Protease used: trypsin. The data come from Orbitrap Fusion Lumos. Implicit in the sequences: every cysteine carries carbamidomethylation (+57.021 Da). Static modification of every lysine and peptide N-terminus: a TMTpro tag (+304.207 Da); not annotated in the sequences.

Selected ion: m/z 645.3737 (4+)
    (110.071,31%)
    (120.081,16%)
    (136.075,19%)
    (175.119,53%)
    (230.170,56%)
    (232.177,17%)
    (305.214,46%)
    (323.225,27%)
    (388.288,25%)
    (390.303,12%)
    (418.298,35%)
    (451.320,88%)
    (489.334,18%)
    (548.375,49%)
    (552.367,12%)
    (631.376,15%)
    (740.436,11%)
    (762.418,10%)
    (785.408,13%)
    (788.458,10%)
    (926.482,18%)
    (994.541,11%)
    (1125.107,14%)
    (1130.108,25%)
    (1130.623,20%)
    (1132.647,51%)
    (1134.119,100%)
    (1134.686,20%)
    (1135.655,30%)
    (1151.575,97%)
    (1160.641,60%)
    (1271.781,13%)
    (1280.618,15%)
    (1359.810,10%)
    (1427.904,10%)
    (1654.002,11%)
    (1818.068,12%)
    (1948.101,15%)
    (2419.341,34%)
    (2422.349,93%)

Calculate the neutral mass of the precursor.
The neutral mass is 2577.466 Da, from (m/z − 1.00728) × 4.

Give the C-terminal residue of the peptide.
Arginine (R).

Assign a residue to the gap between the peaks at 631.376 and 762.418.
The step is 131.042; methionine (M) has residue mass 131.040 and matches it.

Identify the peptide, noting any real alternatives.
KEKEPEYMLLTER [99%]

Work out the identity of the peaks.
136.075 (imm. Y), 175.119 (y1), 305.214 (cleaved tag), 631.376 (y5), 762.418 (y6), 1151.575 (y9), 1280.618 (y10), 1427.904 (b4), 1654.002 (b6), 1948.101 (b8)